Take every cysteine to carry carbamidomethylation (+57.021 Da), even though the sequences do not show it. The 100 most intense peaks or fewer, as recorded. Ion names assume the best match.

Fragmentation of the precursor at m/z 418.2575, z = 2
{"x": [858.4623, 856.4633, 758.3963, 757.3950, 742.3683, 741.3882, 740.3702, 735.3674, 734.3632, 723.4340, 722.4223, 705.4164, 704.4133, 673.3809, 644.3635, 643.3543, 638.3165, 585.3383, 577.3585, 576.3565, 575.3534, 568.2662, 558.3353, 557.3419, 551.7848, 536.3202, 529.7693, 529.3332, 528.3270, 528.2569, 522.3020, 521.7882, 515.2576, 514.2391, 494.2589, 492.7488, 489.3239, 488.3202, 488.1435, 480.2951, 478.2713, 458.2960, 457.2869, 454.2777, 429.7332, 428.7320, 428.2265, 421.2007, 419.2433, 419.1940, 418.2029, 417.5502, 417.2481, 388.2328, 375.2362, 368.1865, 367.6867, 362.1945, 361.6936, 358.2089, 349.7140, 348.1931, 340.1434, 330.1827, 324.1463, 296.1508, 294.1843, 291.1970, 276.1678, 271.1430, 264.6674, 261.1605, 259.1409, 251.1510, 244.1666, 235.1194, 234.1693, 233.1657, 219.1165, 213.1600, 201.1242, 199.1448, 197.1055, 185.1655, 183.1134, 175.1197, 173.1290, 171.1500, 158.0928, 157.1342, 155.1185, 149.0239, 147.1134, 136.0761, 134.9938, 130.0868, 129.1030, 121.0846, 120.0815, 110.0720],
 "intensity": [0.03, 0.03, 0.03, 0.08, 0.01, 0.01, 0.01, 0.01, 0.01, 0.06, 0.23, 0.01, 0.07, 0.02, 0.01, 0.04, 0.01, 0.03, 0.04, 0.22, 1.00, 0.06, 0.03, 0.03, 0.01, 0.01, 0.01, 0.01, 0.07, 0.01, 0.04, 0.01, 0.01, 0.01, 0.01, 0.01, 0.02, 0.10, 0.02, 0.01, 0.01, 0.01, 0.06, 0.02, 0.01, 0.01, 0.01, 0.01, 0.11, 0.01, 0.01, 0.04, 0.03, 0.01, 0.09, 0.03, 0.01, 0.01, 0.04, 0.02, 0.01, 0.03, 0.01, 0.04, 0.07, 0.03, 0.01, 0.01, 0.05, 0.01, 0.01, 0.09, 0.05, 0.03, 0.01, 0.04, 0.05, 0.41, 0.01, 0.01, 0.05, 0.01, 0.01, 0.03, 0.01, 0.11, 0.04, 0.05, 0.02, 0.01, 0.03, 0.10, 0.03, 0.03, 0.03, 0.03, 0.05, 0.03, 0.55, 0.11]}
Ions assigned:
y_1+ 175.1197
y_2+ 276.1678
y_3+ 375.2362
y_4+ 488.3202
y_5+ 575.3534
y_6+ 722.4223
b_2+ 261.1605
b_3+ 348.1931
y_1-NH3+ 158.0928
y_2-NH3+ 259.1409
y_3-NH3+ 358.2089
y_5-H2O+ 557.3419
y_6-H2O+ 704.4133
b_3-H2O+ 330.1827
a_2+ 233.1657
int SL-CO 173.1290
int SL-H2O 183.1134
int LV-CO 185.1655
int SL 201.1242
int LV 213.1600
Imm-F 120.0815
Imm-F isotope 121.0846
a_2+ isotope 234.1693
y_4+ isotope 489.3239
y_5+ isotope 576.3565
y_5+ 2nd isotope 577.3585
y_6-H2O+ isotope 705.4164
First choice: LFSLVTR (near certain)
Modified residues: none
Calculated mass: 834.4963 Da
Precursor mass error: +4.9 ppm
Cleavages seen: 6 of 6
Species: Homo sapiens
Precursor neutral mass: 834.500 Da

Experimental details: Taxonomy: Homo sapiens. enzyme=trypsin. Peptides were fragmented with HCD.